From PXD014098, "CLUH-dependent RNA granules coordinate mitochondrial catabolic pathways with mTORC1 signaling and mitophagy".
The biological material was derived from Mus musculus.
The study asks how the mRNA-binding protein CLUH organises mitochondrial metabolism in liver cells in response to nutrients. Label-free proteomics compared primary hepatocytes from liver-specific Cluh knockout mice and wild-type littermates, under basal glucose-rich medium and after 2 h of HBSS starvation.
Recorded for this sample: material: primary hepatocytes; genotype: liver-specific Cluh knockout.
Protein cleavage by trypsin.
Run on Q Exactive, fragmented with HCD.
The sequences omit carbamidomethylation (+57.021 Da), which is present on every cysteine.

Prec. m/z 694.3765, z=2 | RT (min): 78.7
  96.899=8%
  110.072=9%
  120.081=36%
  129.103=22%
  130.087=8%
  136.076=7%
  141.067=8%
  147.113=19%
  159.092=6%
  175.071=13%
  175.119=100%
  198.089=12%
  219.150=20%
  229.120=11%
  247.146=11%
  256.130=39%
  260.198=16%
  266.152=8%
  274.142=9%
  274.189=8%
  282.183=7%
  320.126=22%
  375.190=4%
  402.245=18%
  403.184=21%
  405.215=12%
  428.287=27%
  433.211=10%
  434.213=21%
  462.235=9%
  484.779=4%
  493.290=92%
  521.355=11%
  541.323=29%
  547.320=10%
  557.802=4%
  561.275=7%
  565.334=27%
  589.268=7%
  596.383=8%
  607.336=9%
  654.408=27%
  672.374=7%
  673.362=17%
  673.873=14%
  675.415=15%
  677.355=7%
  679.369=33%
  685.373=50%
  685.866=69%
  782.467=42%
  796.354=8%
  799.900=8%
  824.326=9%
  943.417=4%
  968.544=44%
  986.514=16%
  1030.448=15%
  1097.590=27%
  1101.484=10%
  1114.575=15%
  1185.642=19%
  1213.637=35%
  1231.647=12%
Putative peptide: SSVEWQIRQVR (0.99)
Molecular formula: C60H98N20O18; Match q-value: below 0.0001; Protein: Argininosuccinate lyase (Asl, Q91YI0); Protein positions: 446-456
Peaks accounted for: 175.119 (y1), 274.189 (y2), 402.245 (y3), 493.290 (y7^2+), 557.802 (y8^2+), 607.336 (y9^2+), 175.071 (b2), 274.142 (b3), 403.184 (b4), 589.268 (b5), 986.514 (b8), 1114.575 (b9), 1213.637 (b10), 541.323 (y4-NH3), 654.408 (y5-NH3), 782.467 (y6-NH3), 968.544 (y7-NH3), 484.779 (y7-NH3^2+), 1097.590 (y8-NH3), 256.130 (b3-H2O), 375.190 (a4), 1185.642 (a10), 685.373 (precursor-H2O^2+), 685.866 (precursor-NH3^2+), 229.120 (int. VE), 159.092 (imm(W))